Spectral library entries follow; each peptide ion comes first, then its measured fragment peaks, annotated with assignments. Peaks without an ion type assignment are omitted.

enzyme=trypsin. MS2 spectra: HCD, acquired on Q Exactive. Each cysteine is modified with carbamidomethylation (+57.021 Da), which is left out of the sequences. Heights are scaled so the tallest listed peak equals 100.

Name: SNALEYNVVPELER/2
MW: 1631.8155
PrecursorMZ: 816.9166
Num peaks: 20
136.076 9 immonium Y
175.119 21 y1
185.129 7 int. AL
202.082 63 b2
215.139 6 int. LE-CO
243.134 11 int. LE
273.119 95 b3
278.113 7 int. YN
314.171 5 int. ALE
386.203 12 b4
417.245 10 y3
515.246 8 b5
626.313 12 y5-NH3
643.341 100 y5
742.409 57 y6
841.477 26 y7
955.521 49 y8
1118.584 64 y9
1247.628 50 y10
1360.714 13 y11
How sure: high, 99%

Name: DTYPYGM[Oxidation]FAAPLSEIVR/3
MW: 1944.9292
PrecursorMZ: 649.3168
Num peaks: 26
136.076 93 immonium Y
169.097 7 int. AP
175.119 22 y1
183.149 27 int. PL-CO
189.087 17 a2
199.071 8 b2-H2O
201.123 11 int. LS
211.144 14 int. PL
217.082 16 b2
233.128 17 int. YP-CO
261.123 9 int. YP
318.144 12 int. PYG
362.134 11 b3-H2O
387.271 12 y3
407.245 17 y7^2+
465.179 16 int. PYGM[Oxidation]
516.315 8 y4
603.346 51 y5
612.248 9 int. PYGM[Oxidation]F
683.285 8 int. PYGM[Oxidation]FA
716.428 25 y6
813.482 100 y7
884.519 32 y8
955.556 11 y9
1102.623 7 y10
1242.686 8 y12-CH4SO
How sure: high, 99%

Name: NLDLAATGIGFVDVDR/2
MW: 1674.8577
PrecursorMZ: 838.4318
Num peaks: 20
120.081 50 immonium F
175.119 65 y1
200.139 76 a2
201.123 30 int. LD-CO
211.108 25 b2-NH3
228.134 100 b2
229.118 27 int. LD
300.155 16 int. DLA
343.161 70 b3
389.214 37 y3
456.246 14 b4
504.241 14 y4
807.399 60 y7
920.483 17 y8
977.504 68 y9
1078.552 66 y10
1149.589 74 y11
1220.627 64 y12
1333.711 18 y13
1448.737 22 y14
How sure: fairly high, 90%

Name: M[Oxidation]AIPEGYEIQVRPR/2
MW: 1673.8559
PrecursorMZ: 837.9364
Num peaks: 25
136.076 5 immonium Y
155.081 6 b2-CH4SO
175.119 6 y1
191.085 16 a2
219.080 26 b2
268.166 13 b3-CH4SO
272.171 12 y2
284.124 4 int. PEG
332.164 35 b3
559.310 22 y9^2+
576.229 5 int. PEGYE
663.844 9 y11-NH3^2+
664.346 10 y11-NH3^2+ isotope
672.357 35 y11^2+
728.898 5 y12^2+
764.413 5 y13^2+
768.482 7 y6
805.936 100 precursor-CH4SO^2+
1100.583 4 y9-NH3
1117.611 5 y9
1325.699 4 y11-H2O
1326.681 23 y11-NH3
1327.687 26 y11-NH3 isotope
1343.707 28 y11
1344.710 36 y11 isotope
How sure: high, 99%

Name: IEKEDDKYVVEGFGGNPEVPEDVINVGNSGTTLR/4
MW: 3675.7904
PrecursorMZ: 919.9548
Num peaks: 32
326.170 13 int. PEV
342.129 56 int. PED
389.250 4 y3
441.197 29 int. VPED
547.319 13 y5
634.352 12 y6
668.326 11 int. PEDVIN
730.326 4 b6
748.395 16 y7
777.893 4 y15-NH3^2+
786.406 7 y15^2+
787.406 7 y8-H2O
788.390 8 y8-NH3
805.415 100 y8
858.418 4 b7
890.922 20 b16^2+
904.484 22 y9
1001.501 7 y10-NH3
1003.970 11 b18^2+
1018.527 47 y10
1044.999 5 b19-NH3^2+
1053.504 16 b19^2+
1054.006 23 b19^2+ isotope
1120.552 8 b9
1131.612 19 y11
1219.620 8 b10
1224.065 5 b22^2+
1224.566 9 b22^2+ isotope
1348.661 6 b11
1554.772 9 y15-NH3
1571.802 20 y15
1780.837 7 b16
How sure: high, 99%